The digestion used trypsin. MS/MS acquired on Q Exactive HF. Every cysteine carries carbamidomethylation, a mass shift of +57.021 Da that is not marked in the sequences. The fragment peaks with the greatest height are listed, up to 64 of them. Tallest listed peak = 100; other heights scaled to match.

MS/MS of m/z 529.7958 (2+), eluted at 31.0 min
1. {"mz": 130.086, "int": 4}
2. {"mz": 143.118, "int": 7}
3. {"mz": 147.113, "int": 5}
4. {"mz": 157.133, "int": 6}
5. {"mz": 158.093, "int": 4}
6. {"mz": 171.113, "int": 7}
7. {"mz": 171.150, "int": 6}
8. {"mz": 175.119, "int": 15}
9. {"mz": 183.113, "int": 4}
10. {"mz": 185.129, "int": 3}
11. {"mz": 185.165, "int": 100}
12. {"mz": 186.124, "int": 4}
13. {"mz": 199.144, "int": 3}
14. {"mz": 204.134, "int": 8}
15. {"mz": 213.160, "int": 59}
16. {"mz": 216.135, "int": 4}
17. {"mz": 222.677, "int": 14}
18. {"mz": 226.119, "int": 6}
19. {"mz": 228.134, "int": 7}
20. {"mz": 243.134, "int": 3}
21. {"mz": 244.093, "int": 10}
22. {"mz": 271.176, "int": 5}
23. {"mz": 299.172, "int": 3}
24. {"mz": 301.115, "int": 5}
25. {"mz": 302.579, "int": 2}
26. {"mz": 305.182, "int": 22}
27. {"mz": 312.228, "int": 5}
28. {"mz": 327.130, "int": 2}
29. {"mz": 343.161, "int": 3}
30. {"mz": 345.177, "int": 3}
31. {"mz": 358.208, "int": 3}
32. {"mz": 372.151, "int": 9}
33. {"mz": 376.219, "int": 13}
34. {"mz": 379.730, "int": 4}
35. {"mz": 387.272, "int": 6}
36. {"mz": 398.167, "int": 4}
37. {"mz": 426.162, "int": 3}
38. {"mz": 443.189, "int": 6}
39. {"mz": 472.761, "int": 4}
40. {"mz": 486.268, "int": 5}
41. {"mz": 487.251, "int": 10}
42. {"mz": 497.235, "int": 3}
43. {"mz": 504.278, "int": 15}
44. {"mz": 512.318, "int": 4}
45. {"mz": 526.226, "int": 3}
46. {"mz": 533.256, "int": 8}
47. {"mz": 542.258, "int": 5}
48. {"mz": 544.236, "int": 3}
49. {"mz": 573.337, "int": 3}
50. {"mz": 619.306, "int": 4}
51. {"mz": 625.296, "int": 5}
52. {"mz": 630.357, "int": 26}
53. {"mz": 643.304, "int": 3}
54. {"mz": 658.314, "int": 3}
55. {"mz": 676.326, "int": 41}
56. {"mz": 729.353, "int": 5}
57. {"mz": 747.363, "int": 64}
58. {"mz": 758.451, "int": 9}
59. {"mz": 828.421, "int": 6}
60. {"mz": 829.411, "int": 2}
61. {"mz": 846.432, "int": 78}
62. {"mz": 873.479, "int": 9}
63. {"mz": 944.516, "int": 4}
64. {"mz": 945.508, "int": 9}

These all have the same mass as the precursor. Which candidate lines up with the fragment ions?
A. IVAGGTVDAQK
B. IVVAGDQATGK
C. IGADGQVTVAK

Choice B, IVVAGDQATGK.

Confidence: firm
Peak annotations: 147.11 -> y1, 204.13 -> y2, 305.18 -> y3, 376.22 -> y4, 504.28 -> y5, 619.31 -> y6, 676.33 -> y7, 747.36 -> y8, 846.43 -> y9, 945.51 -> y10, 213.16 -> b2, 312.23 -> b3, 130.09 -> y1-NH3, 186.12 -> y2-H2O, 358.21 -> y4-H2O, 486.27 -> y5-H2O, 487.25 -> y5-NH3, 658.31 -> y7-H2O, 729.35 -> y8-H2O, 828.42 -> y9-H2O, 829.41 -> y9-NH3, 185.17 -> a2, 143.12 -> internal VA-CO, 171.11 -> internal VA, 171.15 -> internal VV-CO, 199.14 -> internal VV, 228.13 -> internal VAG, 244.09 -> internal DQ, 301.12 -> internal GDQ, 343.16 -> internal VAGD, 372.15 -> internal AGDQ
Probably mixed in: IADKGADIVR, 2+, precursor 529.30. Ions: 175.12 -> y1, 185.13 -> b2, 387.27 -> y3, 573.34 -> y5, 630.36 -> y6, 758.45 -> y7, 873.48 -> y8, 944.52 -> y9